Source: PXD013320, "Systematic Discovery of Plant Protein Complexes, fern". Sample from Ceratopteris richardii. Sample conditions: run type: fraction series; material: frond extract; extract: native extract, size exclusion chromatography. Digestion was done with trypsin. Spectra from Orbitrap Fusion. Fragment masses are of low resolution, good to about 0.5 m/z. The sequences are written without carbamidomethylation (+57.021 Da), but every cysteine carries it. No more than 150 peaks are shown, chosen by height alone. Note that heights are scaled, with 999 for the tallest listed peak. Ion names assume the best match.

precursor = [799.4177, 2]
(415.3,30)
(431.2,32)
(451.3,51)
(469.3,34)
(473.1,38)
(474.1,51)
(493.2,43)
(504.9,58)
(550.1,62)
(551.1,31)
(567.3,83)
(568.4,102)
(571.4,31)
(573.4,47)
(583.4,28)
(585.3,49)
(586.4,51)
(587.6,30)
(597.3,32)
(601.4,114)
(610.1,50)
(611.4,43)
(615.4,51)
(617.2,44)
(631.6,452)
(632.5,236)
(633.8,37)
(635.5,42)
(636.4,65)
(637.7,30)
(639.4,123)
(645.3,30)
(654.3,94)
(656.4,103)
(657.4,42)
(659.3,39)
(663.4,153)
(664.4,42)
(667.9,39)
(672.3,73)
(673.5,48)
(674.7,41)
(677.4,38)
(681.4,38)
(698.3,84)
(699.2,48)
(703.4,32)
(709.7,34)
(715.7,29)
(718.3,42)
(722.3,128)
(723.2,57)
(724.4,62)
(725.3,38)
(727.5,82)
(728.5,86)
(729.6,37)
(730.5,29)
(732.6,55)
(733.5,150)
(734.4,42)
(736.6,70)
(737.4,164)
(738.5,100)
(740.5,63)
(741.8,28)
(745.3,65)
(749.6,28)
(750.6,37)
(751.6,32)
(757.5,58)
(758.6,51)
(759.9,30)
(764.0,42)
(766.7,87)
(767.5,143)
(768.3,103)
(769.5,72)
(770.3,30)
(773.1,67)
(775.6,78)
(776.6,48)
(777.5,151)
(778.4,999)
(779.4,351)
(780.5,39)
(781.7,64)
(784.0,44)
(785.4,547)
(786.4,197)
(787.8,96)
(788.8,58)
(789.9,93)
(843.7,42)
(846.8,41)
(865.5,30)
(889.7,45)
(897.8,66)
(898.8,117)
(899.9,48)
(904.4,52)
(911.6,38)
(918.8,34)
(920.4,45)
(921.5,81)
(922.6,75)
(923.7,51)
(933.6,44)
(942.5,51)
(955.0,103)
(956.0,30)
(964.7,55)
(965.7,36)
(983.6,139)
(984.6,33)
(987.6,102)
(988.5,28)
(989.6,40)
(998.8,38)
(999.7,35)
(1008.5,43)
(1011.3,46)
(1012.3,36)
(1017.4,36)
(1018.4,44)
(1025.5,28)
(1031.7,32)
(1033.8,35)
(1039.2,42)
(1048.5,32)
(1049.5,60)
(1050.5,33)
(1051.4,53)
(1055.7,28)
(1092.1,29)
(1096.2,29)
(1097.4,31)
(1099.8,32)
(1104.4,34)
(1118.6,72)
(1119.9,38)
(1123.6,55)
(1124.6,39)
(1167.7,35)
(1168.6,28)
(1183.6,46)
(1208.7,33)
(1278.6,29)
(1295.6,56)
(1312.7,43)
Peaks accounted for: 431.2 [y5] | 601.4 [y7 +GL] | 698.3 [y8 +P] | 983.6 [y11 +GMP] | 1183.6 [y13 +SL] | 1312.7 [y14 +E] | 415.3 [b4] | 672.3 [b7 +SLG] | 1167.7 [b12] | 778.4 [y9-NH3] | 597.3 [b6-H2O] | 654.3 [b7-H2O] | 785.4 [b8-H2O] | 699.2 [y8+i] | 779.4 [y9-NH3+i] | 786.4 [b8-H2O+i] | 984.6 [y11+i] | 1168.6 [b12+i]
Proposed peptide: TLAESLGMPPGLGAGLN - 90%
Elemental formula: C69H116N18O23S | Theoretical neutral mass: 1596.8181 Da | Explained intensity: 27% | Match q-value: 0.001 | Protein's organism: Ceratopteris richardii